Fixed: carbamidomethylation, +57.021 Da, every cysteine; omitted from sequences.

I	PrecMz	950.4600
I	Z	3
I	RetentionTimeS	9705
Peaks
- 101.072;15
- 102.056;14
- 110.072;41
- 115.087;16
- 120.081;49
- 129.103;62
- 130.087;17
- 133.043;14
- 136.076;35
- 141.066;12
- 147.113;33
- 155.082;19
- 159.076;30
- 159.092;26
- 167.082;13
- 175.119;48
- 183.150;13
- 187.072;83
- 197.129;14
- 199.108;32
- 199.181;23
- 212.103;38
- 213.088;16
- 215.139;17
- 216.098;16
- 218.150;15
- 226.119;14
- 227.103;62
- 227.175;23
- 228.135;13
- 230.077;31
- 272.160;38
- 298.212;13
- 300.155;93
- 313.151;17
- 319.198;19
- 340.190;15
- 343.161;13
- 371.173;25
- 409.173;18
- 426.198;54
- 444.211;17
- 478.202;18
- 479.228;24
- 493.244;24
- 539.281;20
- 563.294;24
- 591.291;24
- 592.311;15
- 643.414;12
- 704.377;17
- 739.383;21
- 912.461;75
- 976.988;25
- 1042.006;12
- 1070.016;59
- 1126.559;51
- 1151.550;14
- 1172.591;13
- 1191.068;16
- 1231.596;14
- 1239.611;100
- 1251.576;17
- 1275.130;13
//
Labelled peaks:
| m/z | ion |
|---|---|
| 175.12 | y1 |
| 643.41 | y5 |
| 912.46 | y15++ |
| 976.99 | y16++ |
| 1070.02 | y18++ |
| 1126.56 | y19++ |
| 1191.07 | y20++ |
| 1239.61 | y21++ |
| 1275.13 | y22++ |
| 187.07 | b2 |
| 300.16 | b3 |
| 159.08 | a2 |
| 272.16 | a3 |
| 340.19 | internal PEL |
| 101.07 | imm. Q |
| 102.06 | imm. E |
Candidate: GELAPELGEEPQPRDEEEAELELLR picked at isotope +1 - 90%
Mods: none
Formula: C121H194N32O47
Monoisotopic mass: 2847.3774 Da
Backbone bonds with an ion: 10 of 24
Protein's organism: Homo sapiens
Measured neutral mass: 2848.358 Da (M+1 peak)
Order not shown by the fragments: G1-E2, G8-E9, P11-E20, L21-L24

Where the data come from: Biological source: Homo sapiens. Recorded for this sample: strain: ZR-75-1; material: cultured breast cancer cells; health: breast carcinoma cell line; method: label-free LC-MS/MS, Q Exactive. Enzyme: trypsin. Fragmentation was carried out by HCD.